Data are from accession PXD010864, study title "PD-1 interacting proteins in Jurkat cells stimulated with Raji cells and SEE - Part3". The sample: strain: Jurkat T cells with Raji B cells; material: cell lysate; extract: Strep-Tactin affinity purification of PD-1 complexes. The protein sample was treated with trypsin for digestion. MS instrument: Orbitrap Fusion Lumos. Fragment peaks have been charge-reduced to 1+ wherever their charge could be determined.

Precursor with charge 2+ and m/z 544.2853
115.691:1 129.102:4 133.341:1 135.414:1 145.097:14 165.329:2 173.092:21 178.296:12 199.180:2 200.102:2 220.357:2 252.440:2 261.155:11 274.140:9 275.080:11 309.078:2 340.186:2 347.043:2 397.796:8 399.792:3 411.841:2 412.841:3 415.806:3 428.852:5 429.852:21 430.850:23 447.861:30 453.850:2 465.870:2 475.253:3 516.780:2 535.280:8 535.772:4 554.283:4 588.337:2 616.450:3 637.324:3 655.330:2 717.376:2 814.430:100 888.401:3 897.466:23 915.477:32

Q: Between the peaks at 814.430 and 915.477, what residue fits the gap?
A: Between the peaks lies a gap of 101.047, matching threonine (T), for which the residue mass is 101.048.

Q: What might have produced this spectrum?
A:
* TATPEIVDNK [secure]

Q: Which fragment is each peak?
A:
814.430: y7
915.477: y8
897.466: y8-H2O
173.092: b2
145.097: a2
261.155: y2
274.140: b3
535.280: p-H2O^2
535.772: p-NH3^2
129.102: y1-H2O
554.283: PEIVD internal
475.253: y4
588.337: y5
717.376: y6
340.186: PEI internal

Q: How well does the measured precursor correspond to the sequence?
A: The calculated m/z equals 544.2851; accordingly, the error equals +0.3 ppm.

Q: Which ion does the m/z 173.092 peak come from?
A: That peak, m/z 173.092, is b2: the first 2 residues (TA), charge 1+.